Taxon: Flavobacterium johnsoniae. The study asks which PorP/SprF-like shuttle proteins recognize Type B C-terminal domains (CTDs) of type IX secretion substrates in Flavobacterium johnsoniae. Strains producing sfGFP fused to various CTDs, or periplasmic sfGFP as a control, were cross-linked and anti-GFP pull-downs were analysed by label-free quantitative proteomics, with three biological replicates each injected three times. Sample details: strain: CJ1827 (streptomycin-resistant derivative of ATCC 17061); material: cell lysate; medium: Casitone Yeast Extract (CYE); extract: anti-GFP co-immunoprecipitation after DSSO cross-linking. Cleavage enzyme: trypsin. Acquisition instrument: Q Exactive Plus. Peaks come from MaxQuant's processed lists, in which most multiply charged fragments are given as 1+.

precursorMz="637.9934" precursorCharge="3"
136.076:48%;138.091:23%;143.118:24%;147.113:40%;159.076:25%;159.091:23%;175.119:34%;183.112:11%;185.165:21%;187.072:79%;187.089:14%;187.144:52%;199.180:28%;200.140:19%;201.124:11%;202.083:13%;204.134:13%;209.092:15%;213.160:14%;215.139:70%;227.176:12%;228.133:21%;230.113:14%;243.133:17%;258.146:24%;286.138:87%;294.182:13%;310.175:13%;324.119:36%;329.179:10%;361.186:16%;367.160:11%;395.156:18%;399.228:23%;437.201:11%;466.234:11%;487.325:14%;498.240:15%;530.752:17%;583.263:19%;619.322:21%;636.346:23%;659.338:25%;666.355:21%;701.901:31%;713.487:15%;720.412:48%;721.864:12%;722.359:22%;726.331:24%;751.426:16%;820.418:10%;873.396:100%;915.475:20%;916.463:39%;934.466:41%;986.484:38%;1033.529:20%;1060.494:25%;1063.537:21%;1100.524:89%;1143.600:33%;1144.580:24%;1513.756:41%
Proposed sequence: DAVLAGATLNIFNNHADR (near certain, 99%)
Modified residues: none | Formula: C82H130N26O27 | Monoisotopic mass: 1910.9599 Da | Error: -0.8 ppm | Share of listed intensity explained: 36% | Backbone bonds with an ion: 11 of 17 | Observed mass: 1910.958 Da | Order not fixed by the main ion series: D1-A2, G6-L9, A16-D17
Fragment annotation:
159.076 a2
175.119 y1
187.072 b2
230.113 GAT internal
258.146 a3
286.138 b3
361.186 y3
399.228 b4
437.201 y7 2+
498.240 y4
721.864 y13 2+
726.331 y6
873.396 y7
986.484 y8
1100.524 y9
1513.756 y14